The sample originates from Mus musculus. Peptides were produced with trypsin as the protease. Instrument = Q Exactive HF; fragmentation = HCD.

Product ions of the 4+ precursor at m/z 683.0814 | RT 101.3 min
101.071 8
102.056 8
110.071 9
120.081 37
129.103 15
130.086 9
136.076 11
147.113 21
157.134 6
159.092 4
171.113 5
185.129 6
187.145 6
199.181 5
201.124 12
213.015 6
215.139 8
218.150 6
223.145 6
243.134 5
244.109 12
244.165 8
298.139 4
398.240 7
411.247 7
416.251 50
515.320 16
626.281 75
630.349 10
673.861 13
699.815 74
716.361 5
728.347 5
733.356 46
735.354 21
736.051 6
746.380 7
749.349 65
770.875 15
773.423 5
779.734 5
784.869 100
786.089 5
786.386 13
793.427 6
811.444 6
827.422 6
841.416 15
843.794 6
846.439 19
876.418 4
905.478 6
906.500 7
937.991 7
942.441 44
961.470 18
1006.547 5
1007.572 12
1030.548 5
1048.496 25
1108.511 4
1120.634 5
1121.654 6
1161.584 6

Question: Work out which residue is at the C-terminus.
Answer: Lysine (K)

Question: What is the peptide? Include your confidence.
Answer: ARGADRMSSFGDFVALSDICDVPTAK (99%)

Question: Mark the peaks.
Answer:
y1: 147.113
y2: 218.150
y4: 416.251
y5: 515.320
y6: 630.349
y7: 733.356
y8: 846.439
y9: 961.470
y10: 1048.496
y11: 1161.584
b12++: 626.281
b13++: 699.815
b14++: 749.349
b15++: 784.869
b16++: 841.416
b18++: 942.441
y1-H2O: 129.103
y1-NH3: 130.086
y2-NH3: 201.124
y4-H2O: 398.240
b17-NH3++: 876.418
int AL-CO: 157.134
int VA: 171.113
int AL: 185.129
imm F: 120.081

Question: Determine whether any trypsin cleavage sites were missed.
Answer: 2 found, after R2 and R6.